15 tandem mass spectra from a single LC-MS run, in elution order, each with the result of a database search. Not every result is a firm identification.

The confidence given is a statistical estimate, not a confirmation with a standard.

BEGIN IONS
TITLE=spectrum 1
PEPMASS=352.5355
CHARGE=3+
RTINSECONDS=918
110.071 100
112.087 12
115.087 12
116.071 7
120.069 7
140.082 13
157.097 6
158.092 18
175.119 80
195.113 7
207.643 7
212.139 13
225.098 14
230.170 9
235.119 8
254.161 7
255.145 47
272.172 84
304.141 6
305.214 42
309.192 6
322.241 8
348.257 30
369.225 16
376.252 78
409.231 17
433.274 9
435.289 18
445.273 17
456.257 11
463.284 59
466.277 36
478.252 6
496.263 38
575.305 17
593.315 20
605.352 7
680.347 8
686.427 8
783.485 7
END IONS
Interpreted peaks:
mz,ion
175.119,y1 +R
409.231,y3 +PH
496.263,y4 +S
593.315,y5 +P
463.284,b2 +[TMTpro]-SA
158.092,y1-NH3
478.252,y4-H2O
575.305,y5-H2O
445.273,b2-H2O
435.289,a2
235.119,int PH
110.071,Imm-H
112.087,Imm-R-NH3
305.214,intact tag
Peptide: [TMTpro]-SAPSPHR
Assignment confidence: weak
Other candidates: [TMTpro]-SAPSHPR, weak; [TMTpro]-ASPSPHR, very weak
These differ by one swap of neighbours.
Observed mass: 1054.585 Da

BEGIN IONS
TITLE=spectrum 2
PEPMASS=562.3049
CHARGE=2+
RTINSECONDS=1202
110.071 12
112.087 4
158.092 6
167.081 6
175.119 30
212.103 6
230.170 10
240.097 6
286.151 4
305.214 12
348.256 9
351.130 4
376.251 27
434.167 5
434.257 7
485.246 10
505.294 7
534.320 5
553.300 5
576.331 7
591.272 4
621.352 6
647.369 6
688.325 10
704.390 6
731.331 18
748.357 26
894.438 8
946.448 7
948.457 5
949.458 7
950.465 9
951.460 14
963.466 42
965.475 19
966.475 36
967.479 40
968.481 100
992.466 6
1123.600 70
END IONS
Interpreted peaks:
mz,ion
175.119,y1 +R
748.357,y7
376.251,b1 +[TMTpro]-A
647.369,b4 +PSS
158.092,y1-NH3
286.151,y2-NH3
731.331,y7-NH3
348.256,a1
553.300,parent-H2O(2+)
1123.600,parent
112.087,Imm-R-NH3
305.214,intact tag
Peptide: [TMTpro]-APSSSSQR
Assignment confidence: strong
From protein: 116 kDa U5 small nuclear ribonucleoprotein component (Eftud2, O08810) | Observed mass: 1122.595 Da

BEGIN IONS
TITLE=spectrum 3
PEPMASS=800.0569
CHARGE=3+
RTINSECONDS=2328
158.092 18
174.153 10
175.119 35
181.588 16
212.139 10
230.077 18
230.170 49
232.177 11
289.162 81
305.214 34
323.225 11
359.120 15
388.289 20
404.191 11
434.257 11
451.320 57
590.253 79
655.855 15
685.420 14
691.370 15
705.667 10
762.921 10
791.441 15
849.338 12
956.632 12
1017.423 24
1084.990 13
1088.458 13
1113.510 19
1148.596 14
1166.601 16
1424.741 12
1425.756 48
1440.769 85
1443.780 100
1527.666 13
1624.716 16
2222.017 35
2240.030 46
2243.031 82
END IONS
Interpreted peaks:
mz,ion
175.119,y1 +R
289.162,y3 +GG
404.191,y4 +D
590.253,y6 +GE
849.338,y9 +GSD
1017.423,y11 +PA
1088.458,y12 +A
1527.666,y17
1624.716,y18 +P
434.257,b1 +[TMTpro]-E
655.855,b10(2+)
691.370,b11(2+) +A
158.092,y1-NH3
230.077,int DGG
359.120,int GEDG
305.214,intact tag
Peptide: [TMTpro]-ESPRPPAAAEAPAGSDGEDGGR
Assignment confidence: strong
From protein: La-related protein 1 (Larp1, Q6ZQ58) | Observed mass: 2397.149 Da

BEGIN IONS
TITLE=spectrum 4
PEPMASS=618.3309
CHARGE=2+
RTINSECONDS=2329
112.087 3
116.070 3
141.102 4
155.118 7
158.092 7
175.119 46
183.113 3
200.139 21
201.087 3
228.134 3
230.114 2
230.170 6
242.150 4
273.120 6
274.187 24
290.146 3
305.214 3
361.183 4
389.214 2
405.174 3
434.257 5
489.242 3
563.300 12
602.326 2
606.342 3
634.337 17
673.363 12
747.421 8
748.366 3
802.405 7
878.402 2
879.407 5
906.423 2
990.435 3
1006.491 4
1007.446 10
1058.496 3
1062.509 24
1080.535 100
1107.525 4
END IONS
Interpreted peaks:
mz,ion
175.119,y1 +R
290.146,y2 +D
361.183,y3 +A
489.242,y4 +Q
602.326,y5 +L
673.363,y6 +A
802.405,y7 +E
434.257,b1 +[TMTpro]-E
563.300,b2 +E
634.337,b3 +A
747.421,b4 +L
158.092,y1-NH3
273.120,y2-NH3
606.342,a3
112.087,Imm-R-NH3
305.214,intact tag
Peptide: [TMTpro]-EEALQADR
Assignment confidence: very strong
From protein: E3 ubiquitin-protein ligase UBR4 (Ubr4, A2AN08) | Observed mass: 1234.647 Da

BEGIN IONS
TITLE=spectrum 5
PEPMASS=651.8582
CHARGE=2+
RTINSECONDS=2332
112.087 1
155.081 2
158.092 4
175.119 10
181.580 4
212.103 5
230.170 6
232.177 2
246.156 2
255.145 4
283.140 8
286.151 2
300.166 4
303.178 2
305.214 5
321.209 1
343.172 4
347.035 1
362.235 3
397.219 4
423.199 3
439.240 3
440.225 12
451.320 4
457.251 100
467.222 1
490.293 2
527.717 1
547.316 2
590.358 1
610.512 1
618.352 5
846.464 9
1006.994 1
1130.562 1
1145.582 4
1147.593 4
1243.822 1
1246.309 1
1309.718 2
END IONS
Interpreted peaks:
mz,ion
175.119,y1 +R
246.156,y2 +A
303.178,y3 +G
457.251,y5 +PG
362.235,b1 +[TMTpro]-G
490.293,b2 +Q
547.316,b3 +G
618.352,b4 +A
846.464,b6 +LD
158.092,y1-NH3
286.151,y3-NH3
343.172,y4-NH3
440.225,y5-NH3
590.358,a4
155.081,int PG
212.103,int PGG
283.140,int PGGA
112.087,Imm-R-NH3
305.214,intact tag
Peptide: [TMTpro]-GQGALDPGGAR
Assignment confidence: very strong
Observed mass: 1301.702 Da

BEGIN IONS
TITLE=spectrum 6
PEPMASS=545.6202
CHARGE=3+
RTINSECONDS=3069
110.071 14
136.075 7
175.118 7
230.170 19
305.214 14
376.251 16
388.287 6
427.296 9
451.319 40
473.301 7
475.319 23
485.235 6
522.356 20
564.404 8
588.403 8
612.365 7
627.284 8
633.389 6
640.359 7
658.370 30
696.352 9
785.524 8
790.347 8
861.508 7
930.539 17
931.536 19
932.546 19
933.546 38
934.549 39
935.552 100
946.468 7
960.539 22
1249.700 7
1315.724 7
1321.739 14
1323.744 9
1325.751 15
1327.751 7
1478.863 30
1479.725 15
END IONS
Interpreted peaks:
mz,ion
175.118,y1 +R
627.284,y5
790.347,y6 +Y
376.251,b1 +[TMTpro]-A
475.319,b2 +V
588.403,b3 +L
110.071,Imm-H
136.075,Imm-Y
305.214,intact tag
Peptide: [TMTpro]-AVLQEYGHEER
Assignment confidence: strong
From protein: E3 ubiquitin-protein ligase TRIM32 (Trim32, Q8CH72) | Observed mass: 1633.839 Da

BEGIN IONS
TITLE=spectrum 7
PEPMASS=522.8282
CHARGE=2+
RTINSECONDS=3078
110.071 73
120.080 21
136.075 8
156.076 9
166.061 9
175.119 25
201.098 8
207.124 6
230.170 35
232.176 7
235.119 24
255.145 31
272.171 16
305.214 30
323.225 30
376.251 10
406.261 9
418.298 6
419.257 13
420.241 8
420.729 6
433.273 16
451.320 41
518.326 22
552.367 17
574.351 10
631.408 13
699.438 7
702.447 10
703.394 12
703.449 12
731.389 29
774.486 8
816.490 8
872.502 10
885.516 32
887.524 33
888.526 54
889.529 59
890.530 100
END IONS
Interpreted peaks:
mz,ion
175.119,y1 +R
272.171,y2 +P
419.257,b1 +[TMTpro]-N
518.326,b2 +V
631.408,b3 +L
702.447,b4 +A
255.145,y2-NH3
305.214,intact tag
Peptide: [TMTpro]-NVLAAPR
Assignment confidence: strong
From protein: Polymerase (RNA) II (DNA directed) polypeptide M (Polr2m, A0A3B2WBC6) | Observed mass: 1043.642 Da

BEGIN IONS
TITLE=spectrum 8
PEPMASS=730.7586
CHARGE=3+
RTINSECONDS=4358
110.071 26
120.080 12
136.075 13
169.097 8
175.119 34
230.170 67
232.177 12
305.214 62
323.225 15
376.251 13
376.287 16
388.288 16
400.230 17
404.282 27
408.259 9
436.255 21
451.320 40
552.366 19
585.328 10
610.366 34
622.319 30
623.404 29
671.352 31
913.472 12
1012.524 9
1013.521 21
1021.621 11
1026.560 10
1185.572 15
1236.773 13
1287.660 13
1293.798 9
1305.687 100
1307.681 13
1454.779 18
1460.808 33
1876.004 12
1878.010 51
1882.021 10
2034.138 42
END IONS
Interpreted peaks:
mz,ion
451.320,y1 +K[TMTpro]
552.366,y2 +T
623.404,y3 +A
1021.621,y7
436.255,b1 +[TMTpro]-M
622.319,b3 +AD
585.328,b5(2+) +K[TMTpro]D
671.352,b7(2+) +GD
1454.779,b8 +L
408.259,a1
305.214,intact tag
Peptide: [TMTpro]-MADK[TMTpro]DGDLIATK[TMTpro]
Assignment confidence: very strong
From protein: Calumenin (Calu, O35887) | Observed mass: 2189.254 Da

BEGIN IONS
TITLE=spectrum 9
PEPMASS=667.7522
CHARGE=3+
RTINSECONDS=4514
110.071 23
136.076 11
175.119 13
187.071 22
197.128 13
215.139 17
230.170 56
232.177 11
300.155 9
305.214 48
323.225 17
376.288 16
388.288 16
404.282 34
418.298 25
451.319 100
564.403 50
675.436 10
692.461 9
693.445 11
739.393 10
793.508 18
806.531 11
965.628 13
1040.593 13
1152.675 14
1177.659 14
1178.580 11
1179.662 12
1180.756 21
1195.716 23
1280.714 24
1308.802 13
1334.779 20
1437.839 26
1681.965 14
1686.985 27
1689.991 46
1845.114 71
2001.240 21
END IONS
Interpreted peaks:
mz,ion
451.319,y1 +K[TMTpro]
564.403,y2 +L
693.445,y3 +E
806.531,y4 +L
404.282,b1 +[TMTpro]-V
965.628,b3 +K[TMTpro]E
1195.716,b5 +TE
1308.802,b6 +L
1437.839,b7 +E
675.436,y3-H2O
376.288,a1
2001.240,parent
305.214,intact tag
Peptide: [TMTpro]-VK[TMTpro]ETELELK[TMTpro]
Assignment confidence: very strong
From protein: Septin-8 (Septin8, Q8CHH9) | Observed mass: 2000.235 Da

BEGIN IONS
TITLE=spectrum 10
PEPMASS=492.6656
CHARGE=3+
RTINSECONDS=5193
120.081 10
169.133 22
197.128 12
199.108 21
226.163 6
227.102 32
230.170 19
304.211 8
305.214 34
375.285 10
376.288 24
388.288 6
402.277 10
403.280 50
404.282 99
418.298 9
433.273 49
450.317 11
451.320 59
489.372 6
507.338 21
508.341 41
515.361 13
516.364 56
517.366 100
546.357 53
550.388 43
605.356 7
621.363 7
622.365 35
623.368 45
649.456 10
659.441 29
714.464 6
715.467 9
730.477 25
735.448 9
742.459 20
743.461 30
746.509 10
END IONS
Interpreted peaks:
mz,ion
451.320,y1 +K[TMTpro]
226.163,y1(2+)
550.388,y2 +V
649.456,y3 +V
746.509,y4 +P
433.273,b1 +[TMTpro]-Q
546.357,b2 +I
659.441,b3 +L
730.477,b4 +A
305.214,intact tag
Peptide: [TMTpro]-QILAPVVK[TMTpro]
Assignment confidence: moderate
Other candidates: [TMTpro]-QLLAPVVK[TMTpro], very weak
I/L variants: identical fragment masses.
Observed mass: 1474.975 Da

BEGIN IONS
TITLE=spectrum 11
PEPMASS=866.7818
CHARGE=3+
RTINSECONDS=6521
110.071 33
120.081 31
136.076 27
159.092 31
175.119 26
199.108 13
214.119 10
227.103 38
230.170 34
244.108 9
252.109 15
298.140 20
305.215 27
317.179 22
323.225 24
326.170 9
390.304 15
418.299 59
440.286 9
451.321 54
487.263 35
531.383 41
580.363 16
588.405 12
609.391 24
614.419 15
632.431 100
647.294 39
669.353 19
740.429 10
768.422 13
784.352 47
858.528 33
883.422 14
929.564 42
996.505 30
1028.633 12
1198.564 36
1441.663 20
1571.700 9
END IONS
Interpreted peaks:
mz,ion
175.119,y1 +R
487.263,y4 +PSQ
647.294,y5 +C[Carbamidomethyl]
784.352,y6 +H
883.422,y7 +V
996.505,y8 +L
1198.564,y10 +SD
1441.663,y12 +GW
418.299,b1 +[TMTpro]-L
531.383,b2 +L
632.431,b3 +T
858.528,b5 +PE
929.564,b6 +A
1028.633,b7 +V
614.419,b3-H2O
390.304,a1
199.108,int TP
227.103,int PE
244.108,int GW
298.140,int PEA
110.071,Imm-H
159.092,Imm-W
305.215,intact tag
Peptide: [TMTpro]-LLTPEAVEGWSDLVHC[Carbamidomethyl]PSQR
Assignment confidence: very strong
From protein: Divergent protein kinase domain 2A (Dipk2a, Q3USZ8) | Observed mass: 2597.324 Da

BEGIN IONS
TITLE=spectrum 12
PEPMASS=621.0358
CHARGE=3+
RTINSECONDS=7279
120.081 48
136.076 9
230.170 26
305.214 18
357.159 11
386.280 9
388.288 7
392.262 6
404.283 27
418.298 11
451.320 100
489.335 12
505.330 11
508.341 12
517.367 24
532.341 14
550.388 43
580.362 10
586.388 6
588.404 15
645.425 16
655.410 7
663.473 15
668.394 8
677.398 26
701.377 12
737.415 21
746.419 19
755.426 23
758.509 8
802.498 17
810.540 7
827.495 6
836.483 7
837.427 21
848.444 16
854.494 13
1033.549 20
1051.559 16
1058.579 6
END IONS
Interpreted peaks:
mz,ion
451.320,y1 +K[TMTpro]
550.388,y2 +V
663.473,y3 +L
810.540,y4 +F
404.283,b1 +[TMTpro]-V
517.367,b2 +L
677.398,b3 +C[Carbamidomethyl]
837.427,b4 +C[Carbamidomethyl]
1051.559,b6 +LT
1033.549,b6-H2O
120.081,Imm-F
305.214,intact tag
Peptide: [TMTpro]-VLC[Carbamidomethyl]C[Carbamidomethyl]LTFLVK[TMTpro]
Assignment confidence: very strong
From protein: Importin-4 (Ipo4, Q8VI75) | Observed mass: 1860.086 Da

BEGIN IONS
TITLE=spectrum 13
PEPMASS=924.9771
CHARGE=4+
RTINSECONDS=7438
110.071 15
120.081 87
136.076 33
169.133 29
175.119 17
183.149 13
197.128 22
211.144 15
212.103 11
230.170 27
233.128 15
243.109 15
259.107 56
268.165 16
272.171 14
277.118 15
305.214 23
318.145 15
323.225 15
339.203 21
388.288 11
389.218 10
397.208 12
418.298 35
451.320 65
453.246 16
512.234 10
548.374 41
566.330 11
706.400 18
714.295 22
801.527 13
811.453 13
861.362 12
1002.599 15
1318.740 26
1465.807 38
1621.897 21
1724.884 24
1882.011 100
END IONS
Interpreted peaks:
mz,ion
175.119,y1 +R
272.171,y2 +P
801.527,y4 +PK[TMTpro]
1002.599,y6 +SN
1318.740,y9 +STQ
1465.807,y10 +F
1621.897,y12 +GV
811.453,y12(2+)
1882.011,y14 +PY
277.118,b2 +[Acetyl]-SF
259.107,b2-H2O
169.133,int PV-CO
183.149,int IP-CO
197.128,int PV
211.144,int IP
212.103,int NP
243.109,int QN
268.165,int PVA
318.145,int PYG
339.203,int PIQ
397.208,int PVAE
453.246,int PIQN
512.234,int PVAED
566.330,int PIQNL
120.081,Imm-F
136.076,Imm-Y
305.214,intact tag
Peptide: [Acetyl]-SFIPVAEDSDFPIQNLPYGVFSTQSNPK[TMTpro]PR
Assignment confidence: strong
From protein: Fumarylacetoacetase (Fah, P35505) | Observed mass: 3695.879 Da

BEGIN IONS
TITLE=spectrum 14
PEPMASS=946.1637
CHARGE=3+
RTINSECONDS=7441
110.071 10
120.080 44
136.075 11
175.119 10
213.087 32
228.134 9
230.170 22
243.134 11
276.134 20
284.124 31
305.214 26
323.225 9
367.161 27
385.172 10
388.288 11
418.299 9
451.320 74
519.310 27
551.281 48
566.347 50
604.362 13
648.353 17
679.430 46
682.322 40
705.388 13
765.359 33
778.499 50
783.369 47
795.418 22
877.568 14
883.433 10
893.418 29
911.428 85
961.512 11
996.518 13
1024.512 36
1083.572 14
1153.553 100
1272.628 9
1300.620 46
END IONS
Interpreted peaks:
mz,ion
451.320,y1 +K[TMTpro]
566.347,y2 +D
679.430,y3 +L
778.499,y4 +V
877.568,y5 +V
551.281,b2 +[TMTpro]-MD
682.322,b3 +M
783.369,b4 +T
911.428,b5 +Q
1024.512,b6 +L
1153.553,b7 +E
1300.620,b8 +F
765.359,b4-H2O
893.418,b5-H2O
883.433,a5
996.518,a6
1272.628,a8
213.087,int PD
228.134,int QV
243.134,int LE
276.134,int FQ
284.124,int PDA
385.172,int PDAT
120.080,Imm-F
305.214,intact tag
Peptide: [TMTpro]-MDMTQLEFPDATFQVVLDK[TMTpro]
Assignment confidence: very strong
From protein: eEF1A lysine and N-terminal methyltransferase (Mettl13, Q91YR5) | Observed mass: 2835.469 Da

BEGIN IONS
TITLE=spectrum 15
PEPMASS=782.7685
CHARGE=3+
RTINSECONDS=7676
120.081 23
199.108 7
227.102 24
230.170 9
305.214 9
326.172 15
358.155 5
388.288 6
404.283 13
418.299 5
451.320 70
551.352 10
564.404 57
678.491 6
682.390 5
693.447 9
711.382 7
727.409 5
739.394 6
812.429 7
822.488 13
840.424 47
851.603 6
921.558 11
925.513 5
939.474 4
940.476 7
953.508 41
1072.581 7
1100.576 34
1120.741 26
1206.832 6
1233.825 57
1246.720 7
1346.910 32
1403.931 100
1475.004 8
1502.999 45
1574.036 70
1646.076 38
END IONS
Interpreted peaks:
mz,ion
451.320,y1 +K[TMTpro]
564.404,y2 +I
693.447,y3 +E
822.488,y4 +E
921.558,y5 +V
1246.720,y8 +PEV
404.283,b1 +[TMTpro]-V
551.352,b2 +F
711.382,b3 +C[Carbamidomethyl]
840.424,b4 +E
953.508,b5 +L
1100.576,b6 +F
812.429,a4
925.513,a5
1072.581,a6
326.172,int PEV
120.081,Imm-F
305.214,intact tag
Peptide: [TMTpro]-VFC[Carbamidomethyl]ELFPEVVEEIK[TMTpro]
Assignment confidence: very strong
From protein: Ubiquitin-conjugating enzyme E2 J2 (Ube2j2, Q6P073) | Observed mass: 2345.284 Da

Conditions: Material from Mus musculus was analysed. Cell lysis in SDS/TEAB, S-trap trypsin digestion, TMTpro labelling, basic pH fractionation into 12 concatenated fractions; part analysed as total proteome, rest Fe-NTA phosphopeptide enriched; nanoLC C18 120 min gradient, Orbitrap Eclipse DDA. enzyme=trypsin.